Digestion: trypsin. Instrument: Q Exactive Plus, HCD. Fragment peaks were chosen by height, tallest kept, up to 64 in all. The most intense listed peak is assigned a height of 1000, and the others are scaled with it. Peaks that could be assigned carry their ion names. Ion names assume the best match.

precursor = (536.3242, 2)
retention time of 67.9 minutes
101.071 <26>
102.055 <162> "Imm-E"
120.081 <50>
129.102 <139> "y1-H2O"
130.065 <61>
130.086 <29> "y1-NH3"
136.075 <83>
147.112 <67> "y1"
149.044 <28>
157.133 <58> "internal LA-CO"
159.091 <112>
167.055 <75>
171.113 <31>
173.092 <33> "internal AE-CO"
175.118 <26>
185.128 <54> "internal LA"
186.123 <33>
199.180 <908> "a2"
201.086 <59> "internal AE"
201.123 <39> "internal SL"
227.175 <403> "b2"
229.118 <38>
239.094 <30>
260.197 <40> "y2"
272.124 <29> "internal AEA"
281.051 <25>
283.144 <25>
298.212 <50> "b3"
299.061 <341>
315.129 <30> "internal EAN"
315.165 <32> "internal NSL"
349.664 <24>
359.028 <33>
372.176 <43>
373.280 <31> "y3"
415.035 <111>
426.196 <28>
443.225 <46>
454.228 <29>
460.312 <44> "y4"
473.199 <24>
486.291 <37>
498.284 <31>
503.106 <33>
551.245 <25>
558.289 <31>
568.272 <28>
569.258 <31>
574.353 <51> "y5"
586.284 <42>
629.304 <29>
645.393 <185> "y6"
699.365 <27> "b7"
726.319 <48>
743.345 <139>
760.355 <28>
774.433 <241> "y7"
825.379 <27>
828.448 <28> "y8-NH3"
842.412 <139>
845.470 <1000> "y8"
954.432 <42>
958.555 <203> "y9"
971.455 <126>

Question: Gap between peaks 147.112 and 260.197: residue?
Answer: Taking the difference yields 113.085, in agreement with leucine or isoleucine (L/I), residue mass 113.084.

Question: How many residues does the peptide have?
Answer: 10 amino acid residues.

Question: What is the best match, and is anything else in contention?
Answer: ILAEANSLLK - secure, 99%